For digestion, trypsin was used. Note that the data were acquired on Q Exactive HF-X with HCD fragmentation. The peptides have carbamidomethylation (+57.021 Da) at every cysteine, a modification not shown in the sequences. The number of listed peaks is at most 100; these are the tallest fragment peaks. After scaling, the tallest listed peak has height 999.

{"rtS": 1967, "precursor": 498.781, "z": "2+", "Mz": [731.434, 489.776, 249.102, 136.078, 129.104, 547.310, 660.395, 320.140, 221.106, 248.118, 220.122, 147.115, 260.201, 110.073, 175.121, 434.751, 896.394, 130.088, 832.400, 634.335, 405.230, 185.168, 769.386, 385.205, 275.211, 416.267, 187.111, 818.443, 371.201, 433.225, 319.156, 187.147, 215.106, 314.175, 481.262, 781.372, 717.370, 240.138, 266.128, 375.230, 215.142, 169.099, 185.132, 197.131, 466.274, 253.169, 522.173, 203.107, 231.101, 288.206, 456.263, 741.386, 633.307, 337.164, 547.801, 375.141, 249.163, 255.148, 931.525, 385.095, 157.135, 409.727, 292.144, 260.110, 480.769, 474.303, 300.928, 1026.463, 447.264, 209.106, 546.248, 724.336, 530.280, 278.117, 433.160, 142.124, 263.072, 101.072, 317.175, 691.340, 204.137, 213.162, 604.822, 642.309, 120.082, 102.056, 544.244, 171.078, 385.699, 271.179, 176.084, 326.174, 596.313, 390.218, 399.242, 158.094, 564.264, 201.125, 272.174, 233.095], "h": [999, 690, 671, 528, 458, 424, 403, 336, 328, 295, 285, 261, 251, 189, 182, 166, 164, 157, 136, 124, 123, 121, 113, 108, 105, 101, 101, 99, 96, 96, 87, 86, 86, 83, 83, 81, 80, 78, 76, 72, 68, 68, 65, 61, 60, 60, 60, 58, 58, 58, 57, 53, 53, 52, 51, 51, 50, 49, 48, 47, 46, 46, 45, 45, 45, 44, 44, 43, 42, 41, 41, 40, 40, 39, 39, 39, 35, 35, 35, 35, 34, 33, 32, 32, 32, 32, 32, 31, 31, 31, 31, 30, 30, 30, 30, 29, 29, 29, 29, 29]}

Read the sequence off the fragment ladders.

The precursor, m/z 498.781 with charge state 2+, has neutral mass 995.547 Da.

Beginning at water plus a proton (19.018), read the y ions from the C-terminus:
y1 175.121: +156.103 = R
y2 288.206: +113.085 = L/I
y3 416.267: +128.061 = Q
y4 547.310: +131.043 = M
y5 660.395: +113.085 = L/I
y6 731.434: +71.039 = A
MH+ exceeds the last y ion by 265.12, corresponding to a gap consistent with H + Q

We read the b series from the N-terminus, starting from a proton (1.007):
b2 266.128: +265.121 = a gap consistent with H + Q
b3 337.164: +71.036 = A

These steps get as far as [265.121 Da]ALMQLR, leaving the gaps open. Mass does not tell L from I, so L stands for either.

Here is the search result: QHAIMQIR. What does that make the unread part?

The gap of 265.121 is QH, calculated 265.117.
Peptide mass: 995.533 Da (calculated).

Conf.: near certain, 99%
Fragment assignments: a1 at 101.072, H immonium at 110.073, internal-AI-28 at 157.135, y1-17 at 158.094, y1 at 175.121, internal-AI at 185.132, internal-HA at 209.106, b2-18 at 248.118, b2-17 at 249.102, internal-MQ at 260.110, b2 at 266.128, y2-17 at 271.179, y2 at 288.206, b3-18 at 319.156, b3-17 at 320.140, b3 at 337.164, y3-17 at 399.242, y3 at 416.267, b4-17 at 433.225, y7^2 at 434.751, precursor-18^2 at 489.776, y4-17 at 530.280, y4 at 547.310, b5-17 at 564.264, y5 at 660.395, b6-18 at 691.340, y6 at 731.434
Probable co-eluting peptide: VDM[Oxidation]CVDLK (2+), giving y1 at 147.115, b2 at 215.106, y2 at 260.201, y3 at 375.230, b4 at 522.173, y5 at 634.335, y6 at 781.372, y7 at 896.394